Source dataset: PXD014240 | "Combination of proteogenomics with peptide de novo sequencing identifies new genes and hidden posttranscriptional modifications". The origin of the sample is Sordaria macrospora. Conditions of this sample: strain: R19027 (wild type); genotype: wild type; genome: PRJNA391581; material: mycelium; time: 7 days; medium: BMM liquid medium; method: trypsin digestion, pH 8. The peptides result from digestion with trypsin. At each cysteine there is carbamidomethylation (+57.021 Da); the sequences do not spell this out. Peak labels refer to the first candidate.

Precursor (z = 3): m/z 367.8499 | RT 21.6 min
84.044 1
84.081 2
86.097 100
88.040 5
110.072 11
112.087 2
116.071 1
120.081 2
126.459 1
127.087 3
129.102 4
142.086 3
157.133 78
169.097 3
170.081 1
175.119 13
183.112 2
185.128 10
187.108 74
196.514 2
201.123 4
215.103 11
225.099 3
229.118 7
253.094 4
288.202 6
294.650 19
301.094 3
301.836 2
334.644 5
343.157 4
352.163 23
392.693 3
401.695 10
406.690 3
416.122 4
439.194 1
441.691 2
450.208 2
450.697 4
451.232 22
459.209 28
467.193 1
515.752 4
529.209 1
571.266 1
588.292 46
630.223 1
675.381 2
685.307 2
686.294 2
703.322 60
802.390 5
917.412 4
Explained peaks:
y1 175.12
y2 288.20
y3 451.23
y4 588.29
y4(2+) 294.65
y5 703.32
y5(2+) 352.16
y6 802.39
y6(2+) 401.70
y7 917.41
y7(2+) 459.21
y8(2+) 515.75
b2 185.13
y4-NH3 571.27
y5-H2O 685.31
y5-NH3 686.29
y5-H2O(2+) 343.16
y6-H2O(2+) 392.69
y7-H2O(2+) 450.21
y7-NH3(2+) 450.70
a2 157.13
int DV-CO 187.11
int LD-CO 201.12
int DV 215.10
int DH-CO 225.10
int LD 229.12
int DH 253.09
int HM(+31.99) 301.09
int DHM(+31.99) 416.12
int DHM(+31.99)L 529.21
L/I immonium 86.10
D immonium 88.04
H immonium 110.07
R-NH3 immonium 112.09
Interpretation: ALDVDHM(+31.99)LR [probable, 90%]
Precursor error: -0.5 ppm
Intensity explained: 93%
Backbone bonds with an ion: 8 of 8
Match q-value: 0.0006
Protein match: Uncharacterized protein (SMACR_06486, A0A8S8ZIV4)
Neutral mass: 1100.528 Da